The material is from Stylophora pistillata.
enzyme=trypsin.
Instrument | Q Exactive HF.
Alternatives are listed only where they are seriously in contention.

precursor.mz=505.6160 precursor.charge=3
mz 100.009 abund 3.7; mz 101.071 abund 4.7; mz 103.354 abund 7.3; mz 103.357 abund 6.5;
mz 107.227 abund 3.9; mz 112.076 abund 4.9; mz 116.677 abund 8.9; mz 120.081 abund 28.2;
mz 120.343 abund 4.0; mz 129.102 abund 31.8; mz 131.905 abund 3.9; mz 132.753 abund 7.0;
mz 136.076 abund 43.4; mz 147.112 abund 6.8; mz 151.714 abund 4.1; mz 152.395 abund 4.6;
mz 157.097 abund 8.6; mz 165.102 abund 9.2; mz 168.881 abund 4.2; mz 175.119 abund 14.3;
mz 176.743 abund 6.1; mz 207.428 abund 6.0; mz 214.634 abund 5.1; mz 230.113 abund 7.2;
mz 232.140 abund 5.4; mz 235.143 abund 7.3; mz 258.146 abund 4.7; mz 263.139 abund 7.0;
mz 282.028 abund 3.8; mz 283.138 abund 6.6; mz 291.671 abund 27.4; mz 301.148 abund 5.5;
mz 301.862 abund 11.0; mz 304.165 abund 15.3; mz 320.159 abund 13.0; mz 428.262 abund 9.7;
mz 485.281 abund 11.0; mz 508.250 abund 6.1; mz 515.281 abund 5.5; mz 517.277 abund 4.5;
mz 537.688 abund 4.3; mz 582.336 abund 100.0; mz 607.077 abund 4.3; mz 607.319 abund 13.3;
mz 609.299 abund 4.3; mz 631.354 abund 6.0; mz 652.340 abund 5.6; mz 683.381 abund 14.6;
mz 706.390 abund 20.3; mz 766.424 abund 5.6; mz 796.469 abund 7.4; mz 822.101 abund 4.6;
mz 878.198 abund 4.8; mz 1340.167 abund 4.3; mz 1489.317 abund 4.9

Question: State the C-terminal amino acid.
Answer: Residue: arginine (R).

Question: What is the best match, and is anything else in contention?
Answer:
- GVYVATQLTPGPVGR, 0.99

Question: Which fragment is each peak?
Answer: 101.071 imm. Q, 129.102 a2, 136.076 imm. Y, 157.097 b2, 175.119 y1, 214.634 y4 2+, 230.113 int. TQ, 232.140 y2, 235.143 int. VY-CO, 263.139 int. VY, 283.138 int. ATQ-H2O, 291.671 y6 2+, 301.148 int. ATQ, 320.159 b3, 428.262 y4, 485.281 y5, 582.336 y6, 683.381 y7, 796.469 y8